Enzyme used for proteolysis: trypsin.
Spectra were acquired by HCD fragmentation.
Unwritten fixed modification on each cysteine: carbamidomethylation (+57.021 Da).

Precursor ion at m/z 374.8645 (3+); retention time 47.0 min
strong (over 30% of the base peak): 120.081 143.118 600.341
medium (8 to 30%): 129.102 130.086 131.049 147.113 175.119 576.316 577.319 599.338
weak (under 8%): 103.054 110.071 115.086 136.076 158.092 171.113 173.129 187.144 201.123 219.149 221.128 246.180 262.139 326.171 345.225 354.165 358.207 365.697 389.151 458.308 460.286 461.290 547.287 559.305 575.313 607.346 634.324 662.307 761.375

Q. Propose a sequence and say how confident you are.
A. ITFVDDKER - confident

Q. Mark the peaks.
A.
y1	175.119
y4	547.287
y5	662.307
y6	761.375
y1-NH3	158.092
a2	187.144
imm F	120.081

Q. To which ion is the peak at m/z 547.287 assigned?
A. Peak at m/z 547.287, assigned y4: the last 4 residues (DKER), charge 1+.